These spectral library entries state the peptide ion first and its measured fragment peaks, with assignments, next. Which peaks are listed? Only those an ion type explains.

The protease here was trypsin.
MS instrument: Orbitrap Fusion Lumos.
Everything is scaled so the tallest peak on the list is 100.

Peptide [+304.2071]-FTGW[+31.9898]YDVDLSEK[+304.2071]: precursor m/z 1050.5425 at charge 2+
305.214   55 = intact tag, 424.288   32 = a1, 451.319   100 = y1, 452.281   87 = b1
553.329   51 = b2, 580.359   37 = y2, 610.348   29 = b3, 667.395   85 = y3
780.476   94 = y4, 828.421   58 = b4, 895.504   63 = y5, 994.573   41 = y6
1042.032   50 = p-NH3++, 1106.507   62 = b6, 1107.505   72 = b6 M+1, 1320.599   64 = b8
1433.681   26 = b9
Confidence in the match: strong

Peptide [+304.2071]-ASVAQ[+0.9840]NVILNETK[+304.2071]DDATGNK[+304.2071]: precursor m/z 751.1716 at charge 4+
201.087   14 = internal AQ[+0.9840], 305.214   26 = intact tag, 376.251   34 = b1, 451.320   70 = y1
463.281   24 = b2, 562.352   53 = b3, 622.381   23 = y3, 633.388   49 = b4
723.434   38 = y4, 762.427   59 = b5, 794.465   21 = y5, 876.475   100 = b6
900.982   35 = y11++, 949.013   17 = y12-NH3++, 957.525   40 = y12++, 958.022   51 = y12++ M+1
975.542   40 = b7, 1014.071   14 = y13++, 1024.528   32 = y7
Confidence in the match: very strong